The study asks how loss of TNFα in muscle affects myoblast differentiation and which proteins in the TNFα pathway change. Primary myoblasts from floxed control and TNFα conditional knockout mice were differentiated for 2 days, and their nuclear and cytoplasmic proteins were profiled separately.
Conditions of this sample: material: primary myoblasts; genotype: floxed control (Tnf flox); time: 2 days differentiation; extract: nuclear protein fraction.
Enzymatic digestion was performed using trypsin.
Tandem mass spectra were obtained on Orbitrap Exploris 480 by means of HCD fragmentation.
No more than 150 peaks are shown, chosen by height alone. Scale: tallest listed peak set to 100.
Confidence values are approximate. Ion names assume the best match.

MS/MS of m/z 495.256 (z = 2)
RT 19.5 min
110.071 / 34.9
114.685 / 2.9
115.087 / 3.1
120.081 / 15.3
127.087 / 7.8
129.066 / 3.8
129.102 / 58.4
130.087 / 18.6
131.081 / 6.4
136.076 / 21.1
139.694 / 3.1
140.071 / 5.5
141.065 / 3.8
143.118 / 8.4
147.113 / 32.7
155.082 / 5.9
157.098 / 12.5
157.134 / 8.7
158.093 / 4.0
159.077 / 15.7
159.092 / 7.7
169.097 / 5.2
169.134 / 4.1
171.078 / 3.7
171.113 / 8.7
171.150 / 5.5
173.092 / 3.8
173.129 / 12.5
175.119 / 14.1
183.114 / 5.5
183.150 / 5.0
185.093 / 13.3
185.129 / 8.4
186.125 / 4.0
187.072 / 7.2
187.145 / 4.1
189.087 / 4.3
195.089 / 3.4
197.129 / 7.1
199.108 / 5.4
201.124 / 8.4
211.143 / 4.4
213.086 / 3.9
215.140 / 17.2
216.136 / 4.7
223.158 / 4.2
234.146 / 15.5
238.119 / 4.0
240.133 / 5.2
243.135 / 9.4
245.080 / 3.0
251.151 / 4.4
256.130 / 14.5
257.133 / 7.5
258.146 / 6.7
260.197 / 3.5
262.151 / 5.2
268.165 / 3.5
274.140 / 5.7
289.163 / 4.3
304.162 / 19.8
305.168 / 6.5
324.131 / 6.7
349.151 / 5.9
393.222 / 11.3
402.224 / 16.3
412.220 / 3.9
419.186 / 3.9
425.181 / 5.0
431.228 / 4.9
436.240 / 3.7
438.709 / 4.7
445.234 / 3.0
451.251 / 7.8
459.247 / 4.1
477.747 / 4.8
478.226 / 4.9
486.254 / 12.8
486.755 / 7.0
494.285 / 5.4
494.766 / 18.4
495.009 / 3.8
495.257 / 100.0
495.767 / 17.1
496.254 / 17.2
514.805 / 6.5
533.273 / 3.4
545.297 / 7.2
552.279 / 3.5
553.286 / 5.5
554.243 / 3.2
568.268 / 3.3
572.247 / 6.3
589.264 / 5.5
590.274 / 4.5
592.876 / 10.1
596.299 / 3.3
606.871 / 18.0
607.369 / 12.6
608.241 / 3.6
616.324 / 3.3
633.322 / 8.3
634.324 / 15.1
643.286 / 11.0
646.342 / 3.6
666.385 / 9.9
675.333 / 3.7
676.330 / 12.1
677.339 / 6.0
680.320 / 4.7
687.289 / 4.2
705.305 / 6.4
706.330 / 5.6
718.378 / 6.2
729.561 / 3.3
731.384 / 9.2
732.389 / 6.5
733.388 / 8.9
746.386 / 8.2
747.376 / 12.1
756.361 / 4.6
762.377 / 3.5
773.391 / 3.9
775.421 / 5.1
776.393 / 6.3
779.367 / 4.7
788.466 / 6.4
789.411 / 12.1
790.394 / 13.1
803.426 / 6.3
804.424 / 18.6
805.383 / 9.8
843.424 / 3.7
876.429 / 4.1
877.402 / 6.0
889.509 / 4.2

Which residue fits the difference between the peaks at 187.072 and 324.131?
Between the peaks lies a gap of 137.059, matching histidine (H), for which the residue mass is 137.059.

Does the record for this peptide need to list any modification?
No, nothing to report.

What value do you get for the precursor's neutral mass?
It comes to 988.497 Da, via (m/z − 1.00728) × 2.

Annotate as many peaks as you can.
[(147.113, "y1"), (234.146, "y2"), (666.385, "y6"), (402.224, "y7(2+)"), (187.072, "b2"), (324.131, "b3"), (425.181, "b4"), (572.247, "b5"), (643.286, "b6"), (129.102, "y1-H2O"), (130.087, "y1-NH3"), (216.136, "y2-H2O"), (201.124, "y4-NH3(2+)"), (393.222, "y7-H2O(2+)"), (554.243, "b5-H2O"), (159.077, "a2"), (486.254, "precursor-H2O(2+)"), (495.257, "precursor(2+)"), (110.071, "imm(H)"), (120.081, "imm(F)"), (486.755, "precursor-H2O(2+)+i")]

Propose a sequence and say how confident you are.
DAHTFALSK - 99%